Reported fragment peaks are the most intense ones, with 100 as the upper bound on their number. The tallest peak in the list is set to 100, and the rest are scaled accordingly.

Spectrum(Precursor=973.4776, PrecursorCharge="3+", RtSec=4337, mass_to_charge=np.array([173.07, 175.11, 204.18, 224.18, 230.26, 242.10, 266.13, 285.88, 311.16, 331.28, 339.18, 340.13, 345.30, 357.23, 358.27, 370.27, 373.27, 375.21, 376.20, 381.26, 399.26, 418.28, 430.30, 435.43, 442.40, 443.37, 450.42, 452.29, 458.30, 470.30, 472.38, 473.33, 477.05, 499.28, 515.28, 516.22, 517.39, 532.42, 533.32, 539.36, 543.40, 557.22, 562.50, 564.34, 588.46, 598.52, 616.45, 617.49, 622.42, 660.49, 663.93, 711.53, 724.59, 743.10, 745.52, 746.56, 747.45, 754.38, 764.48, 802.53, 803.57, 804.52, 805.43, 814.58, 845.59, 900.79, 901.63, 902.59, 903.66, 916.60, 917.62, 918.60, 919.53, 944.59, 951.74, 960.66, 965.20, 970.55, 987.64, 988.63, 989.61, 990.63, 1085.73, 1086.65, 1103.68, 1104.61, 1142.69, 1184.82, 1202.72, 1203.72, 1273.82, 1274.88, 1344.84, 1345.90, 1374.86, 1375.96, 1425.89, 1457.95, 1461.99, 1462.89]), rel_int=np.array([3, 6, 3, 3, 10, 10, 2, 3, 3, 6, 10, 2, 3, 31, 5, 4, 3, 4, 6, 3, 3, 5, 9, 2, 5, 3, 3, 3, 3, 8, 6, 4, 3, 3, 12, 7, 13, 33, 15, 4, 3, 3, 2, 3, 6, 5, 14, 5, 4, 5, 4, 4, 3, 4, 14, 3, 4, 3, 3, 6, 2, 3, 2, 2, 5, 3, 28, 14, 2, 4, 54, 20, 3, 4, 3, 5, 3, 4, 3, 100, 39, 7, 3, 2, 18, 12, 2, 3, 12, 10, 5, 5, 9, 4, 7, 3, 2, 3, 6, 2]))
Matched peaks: 435.43: y3 +PYR, 532.42: y4 +P, 660.49: y5 +Q, 747.45: y6 +S, 804.52: y7 +G, 901.63: y8 +P, 1103.68: y10 +DS, 1202.72: y11 +V, 1273.82: y12 +A, 1374.86: y13 +T, 845.59: y16^2 +DLS, 430.30: b2 +[TMT6plex]-TV, 517.39: b3 +S, 616.45: b4 +V, 745.52: b5 +E, 802.53: b6 +G, 1085.73: b9 +DAP, 1142.69: b10 +G, 1344.84: b12 +SD, 1457.95: b13 +L, 598.52: b4-H2O, 917.62: b7 or y18^2, 988.63: y9 or b8, 533.32: y4 isotope, 617.49: b4 isotope, 746.56: b5 isotope, 803.57: b6 isotope, 902.59: y8 isotope, 1104.61: y10 isotope, 1203.72: y11 isotope, 1345.90: b12 isotope, 1375.96: y13 isotope
Best hit: [TMT6plex]-TVSVEGDAPGSDLSTAVDSPGSQPPYR, 99%
Modified residues: a TMT 6/10/11-plex tag on the N-terminus | Calculated mass: 2917.4144 Da | Precursor mass error: -1.2 ppm | Matched intensity: 54% | Cleavages seen: 20 of 26 | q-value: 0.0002 | Taxon: Homo sapiens | Residues whose order the peaks leave open: T1-V2, D7-P9, D18-S19, P25-R27

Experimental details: In terms of species, the sample is from Homo sapiens. Digested with trypsin. Mass spectrometer Orbitrap Fusion, fragmentation HCD. Low-resolution MS/MS; allow 0.5 m/z on fragment masses.